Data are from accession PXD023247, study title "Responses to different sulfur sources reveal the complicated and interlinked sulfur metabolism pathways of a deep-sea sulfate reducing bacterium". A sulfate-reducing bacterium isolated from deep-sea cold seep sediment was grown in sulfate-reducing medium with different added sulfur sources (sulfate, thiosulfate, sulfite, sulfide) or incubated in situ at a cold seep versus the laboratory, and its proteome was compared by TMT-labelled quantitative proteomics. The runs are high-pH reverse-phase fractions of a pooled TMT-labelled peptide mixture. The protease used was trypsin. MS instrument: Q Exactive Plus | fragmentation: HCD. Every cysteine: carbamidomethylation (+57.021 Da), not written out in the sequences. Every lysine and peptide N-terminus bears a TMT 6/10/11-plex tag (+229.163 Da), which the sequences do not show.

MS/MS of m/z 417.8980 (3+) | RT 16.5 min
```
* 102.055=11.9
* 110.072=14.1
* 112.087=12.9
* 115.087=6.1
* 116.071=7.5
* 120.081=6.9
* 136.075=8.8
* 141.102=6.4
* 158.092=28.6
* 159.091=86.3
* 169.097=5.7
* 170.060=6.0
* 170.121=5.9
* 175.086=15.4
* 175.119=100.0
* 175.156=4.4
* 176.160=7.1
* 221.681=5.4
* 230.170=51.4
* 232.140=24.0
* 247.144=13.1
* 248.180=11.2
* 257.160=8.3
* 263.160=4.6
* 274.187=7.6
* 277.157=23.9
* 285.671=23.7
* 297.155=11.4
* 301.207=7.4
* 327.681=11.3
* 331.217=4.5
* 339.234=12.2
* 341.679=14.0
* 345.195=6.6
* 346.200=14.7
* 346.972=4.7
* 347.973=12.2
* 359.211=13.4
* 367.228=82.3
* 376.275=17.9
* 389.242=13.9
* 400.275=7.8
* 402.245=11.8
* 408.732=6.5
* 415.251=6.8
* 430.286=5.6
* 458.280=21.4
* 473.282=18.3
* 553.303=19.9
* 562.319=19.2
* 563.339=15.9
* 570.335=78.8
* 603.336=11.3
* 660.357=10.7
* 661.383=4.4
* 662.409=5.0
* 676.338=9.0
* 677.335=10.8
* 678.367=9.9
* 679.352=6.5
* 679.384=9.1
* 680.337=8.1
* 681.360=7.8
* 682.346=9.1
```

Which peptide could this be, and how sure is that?
* HWEPAQVR (prob. 99%)

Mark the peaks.
175.119: y1, 274.187: y2, 402.245: y3, 473.282: y4, 570.335: y5, 285.671: y5^2, 367.228: b1, 553.303: b2, 277.157: b2^2, 682.346: b3, 341.679: b3^2, 158.092: y1-17, 257.160: y2-17, 339.234: a1, 141.102: int. PA-28, 169.097: int. PA, 297.155: int. PAQ, 102.055: immonium E, 110.072: immonium H, 112.087: immonium R-17, 159.091: immonium W, 230.170: tag ion